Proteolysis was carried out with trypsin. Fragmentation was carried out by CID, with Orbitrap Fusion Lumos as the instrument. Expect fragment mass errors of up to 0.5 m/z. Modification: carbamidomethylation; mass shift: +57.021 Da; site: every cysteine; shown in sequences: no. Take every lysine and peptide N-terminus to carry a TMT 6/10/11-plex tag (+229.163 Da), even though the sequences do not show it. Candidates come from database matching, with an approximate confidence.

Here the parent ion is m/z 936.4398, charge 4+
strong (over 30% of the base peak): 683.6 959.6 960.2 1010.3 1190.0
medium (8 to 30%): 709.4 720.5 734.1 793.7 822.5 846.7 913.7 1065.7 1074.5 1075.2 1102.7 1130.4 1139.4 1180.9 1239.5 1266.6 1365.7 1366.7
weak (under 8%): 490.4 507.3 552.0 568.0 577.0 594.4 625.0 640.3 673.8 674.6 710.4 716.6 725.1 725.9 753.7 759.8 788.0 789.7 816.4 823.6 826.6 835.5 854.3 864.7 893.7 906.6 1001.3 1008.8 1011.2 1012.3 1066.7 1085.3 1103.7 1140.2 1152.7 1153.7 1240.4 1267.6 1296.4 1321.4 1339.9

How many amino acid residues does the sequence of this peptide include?
29 residues in total.

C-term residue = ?
Lysine [K].

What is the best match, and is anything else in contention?
NYSDLDQSNVTEETPEGEEHHPVADTENK 99%

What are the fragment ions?
y2 (490.4), y4 (720.5), y5 (835.5), y6 (906.6), y8 (1102.7), y8^2+ (552.0), y13^2+ (846.7), y15^2+ (959.6), y16^2+ (1010.3), y17^2+ (1074.5), y18^2+ (1139.4), y19^2+ (1190.0), y19^3+ (793.7), y20^2+ (1239.5), y22^2+ (1339.9), b2 (507.3), b3 (594.4), b4 (709.4), b5 (822.5), b8 (1152.7), b9 (1266.6), b10 (1365.7), b10^2+ (683.6), b11^2+ (734.1), b14^2+ (913.7), y17-18^2+ or b7 (1065.7), b4 13C (710.4), b5 13C (823.6), y8 13C (1103.7), b8 13C (1153.7), b9 13C (1267.6), b10 13C (1366.7)

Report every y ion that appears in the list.
y2, y4, y5, y6, y8, y13, y15, y16, y17, y18, y19, y20 and y22.

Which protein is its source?
SERPINE1 mRNA-binding protein 1 (SERBP1, Q8NC51), residues 245 to 273.

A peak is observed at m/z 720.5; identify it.
For m/z 720.5, the assignment is y4: the last 4 residues (TENK), charge 1+.

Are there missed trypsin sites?
Zero missed sites.